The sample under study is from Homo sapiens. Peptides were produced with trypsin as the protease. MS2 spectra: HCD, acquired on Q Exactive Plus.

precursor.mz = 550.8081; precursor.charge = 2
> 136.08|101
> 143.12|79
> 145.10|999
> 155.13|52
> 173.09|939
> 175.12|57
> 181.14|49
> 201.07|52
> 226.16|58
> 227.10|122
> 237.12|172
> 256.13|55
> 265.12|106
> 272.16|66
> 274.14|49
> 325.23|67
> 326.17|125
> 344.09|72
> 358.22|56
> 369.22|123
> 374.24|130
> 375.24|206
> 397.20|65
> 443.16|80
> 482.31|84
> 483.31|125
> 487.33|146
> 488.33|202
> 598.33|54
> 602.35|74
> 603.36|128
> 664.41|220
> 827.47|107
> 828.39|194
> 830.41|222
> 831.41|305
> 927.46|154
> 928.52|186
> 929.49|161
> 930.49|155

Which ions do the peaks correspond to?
{"y1 +K(+8)": 155.13, "y2 +A": 226.16, "y3 +V": 325.23, "y6 +LPE": 664.41, "y7 +Y": 827.47, "y8 +T": 928.52, "b2 +TA": 173.09, "b3 +T": 274.14, "b3-H2O": 256.13, "a2": 145.10, "int(PE)": 227.10, "int(TY-CO)": 237.12, "int(TY)": 265.12, "int(PEV)": 326.17, "immonium Y": 136.08}

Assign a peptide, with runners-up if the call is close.
TATYLPEVAK(+8) [0.99]

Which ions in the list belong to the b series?
b2 and b3.

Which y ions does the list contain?
y1, y2, y3, y6, y7 and y8.

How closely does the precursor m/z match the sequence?
The m/z calculates to 550.8075, so the error is +1.1 ppm.

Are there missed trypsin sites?
Zero.